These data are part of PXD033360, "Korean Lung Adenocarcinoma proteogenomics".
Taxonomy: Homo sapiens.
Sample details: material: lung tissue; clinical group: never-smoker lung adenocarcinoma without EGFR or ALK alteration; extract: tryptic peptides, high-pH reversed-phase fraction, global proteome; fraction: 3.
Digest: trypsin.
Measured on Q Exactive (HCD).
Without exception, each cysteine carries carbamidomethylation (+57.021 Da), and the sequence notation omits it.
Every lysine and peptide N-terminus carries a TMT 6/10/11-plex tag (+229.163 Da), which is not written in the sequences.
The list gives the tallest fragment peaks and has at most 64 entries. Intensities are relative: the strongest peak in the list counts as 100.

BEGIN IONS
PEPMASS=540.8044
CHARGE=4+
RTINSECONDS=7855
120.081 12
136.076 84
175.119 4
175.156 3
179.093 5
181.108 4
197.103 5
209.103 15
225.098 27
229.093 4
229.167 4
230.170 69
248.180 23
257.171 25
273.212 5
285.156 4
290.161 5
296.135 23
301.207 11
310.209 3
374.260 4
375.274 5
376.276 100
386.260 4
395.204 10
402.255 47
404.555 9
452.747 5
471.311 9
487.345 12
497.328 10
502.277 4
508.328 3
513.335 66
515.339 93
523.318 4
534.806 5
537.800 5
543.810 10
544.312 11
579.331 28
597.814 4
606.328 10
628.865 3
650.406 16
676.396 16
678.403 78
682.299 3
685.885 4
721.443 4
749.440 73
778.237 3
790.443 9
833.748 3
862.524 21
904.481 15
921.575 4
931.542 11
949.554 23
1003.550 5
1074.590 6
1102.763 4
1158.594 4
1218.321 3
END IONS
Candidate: ATLYALSHAVNNYHK
Probability: 0.99
Theoretical neutral mass: 2159.1893 Da | Explained intensity: 90% | Backbone bonds with an ion: 14 of 14 | From protein: Apolipoprotein B-100 (APOB, P04114) | Neutral mass: 2159.188 Da | Order not shown by the fragments: none
Peaks accounted for:
m/z 376.276: y1
m/z 513.335: y2
m/z 257.171: y2^2+
m/z 676.396: y3
m/z 790.443: y4
m/z 904.481: y5
m/z 452.747: y5^2+
m/z 1003.550: y6
m/z 502.277: y6^2+
m/z 1074.590: y7
m/z 537.800: y7^2+
m/z 606.328: y8^2+
m/z 404.555: y8^3+
m/z 301.207: b1
m/z 402.255: b2
m/z 515.339: b3
m/z 678.403: b4
m/z 749.440: b5
m/z 862.524: b6
m/z 949.554: b7
m/z 543.810: b8^2+
m/z 579.331: b9^2+
m/z 628.865: b10^2+
m/z 685.885: b11^2+
m/z 597.814: y8-NH3^2+
m/z 497.328: b3-H2O
m/z 931.542: b7-H2O
m/z 534.806: b8-H2O^2+
m/z 273.212: a1
m/z 374.260: a2
m/z 487.345: a3
m/z 650.406: a4
m/z 721.443: a5
m/z 181.108: int(HA-CO)
m/z 197.103: int(SH-CO)
m/z 209.103: int(HA)
m/z 225.098: int(SH)
m/z 229.093: int(NN)
m/z 285.156: int(AVN)
m/z 296.135: int(SHA)
m/z 395.204: int(SHAV)
m/z 136.076: imm. Y
m/z 230.170: whole tag
m/z 544.312: b8^2+ iso1